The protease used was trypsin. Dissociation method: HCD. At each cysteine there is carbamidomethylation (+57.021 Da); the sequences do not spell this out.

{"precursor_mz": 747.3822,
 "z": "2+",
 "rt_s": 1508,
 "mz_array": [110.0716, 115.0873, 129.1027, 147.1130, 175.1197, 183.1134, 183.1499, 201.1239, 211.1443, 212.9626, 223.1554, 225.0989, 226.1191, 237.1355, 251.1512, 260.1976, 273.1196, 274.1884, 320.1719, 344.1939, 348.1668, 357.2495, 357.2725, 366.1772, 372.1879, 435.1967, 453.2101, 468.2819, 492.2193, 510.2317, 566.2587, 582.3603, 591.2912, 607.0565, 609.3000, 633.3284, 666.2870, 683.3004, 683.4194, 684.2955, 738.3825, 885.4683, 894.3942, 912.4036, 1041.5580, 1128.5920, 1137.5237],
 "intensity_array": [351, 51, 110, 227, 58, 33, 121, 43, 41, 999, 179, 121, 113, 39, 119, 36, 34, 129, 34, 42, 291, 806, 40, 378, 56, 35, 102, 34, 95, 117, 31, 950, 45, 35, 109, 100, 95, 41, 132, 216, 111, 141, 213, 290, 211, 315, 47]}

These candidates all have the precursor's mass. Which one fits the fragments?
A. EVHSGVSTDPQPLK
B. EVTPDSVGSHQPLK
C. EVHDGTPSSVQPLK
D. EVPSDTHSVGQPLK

A; EVHSGVSTDPQPLK. How many b and y ions match? 14 for A, 5 for B, 7 for C and 5 for D.

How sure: confident
Annotated peaks: 147.1130 [y1], 260.1976 [y2], 357.2495 [y3], 582.3603 [y5], 885.4683 [y8], 1041.5580 [y10], 1128.5920 [y11], 633.3284 [y12^2], 366.1772 [b3], 453.2101 [b4], 510.2317 [b5], 609.3000 [b6], 912.4036 [b9], 1137.5237 [b11], 129.1027 [y1-18], 468.2819 [y4-17], 348.1668 [b3-18], 435.1967 [b4-18], 492.2193 [b5-18], 591.2912 [b6-18], 894.3942 [b9-18], 201.1239 [a2], 738.3825 [prec-18^2], 183.1499 [internal-PL-28], 211.1443 [internal-PL], 225.0989 [internal-HS], 226.1191 [internal-PQ], 237.1355 [internal-VH], 110.0716 [H immonium]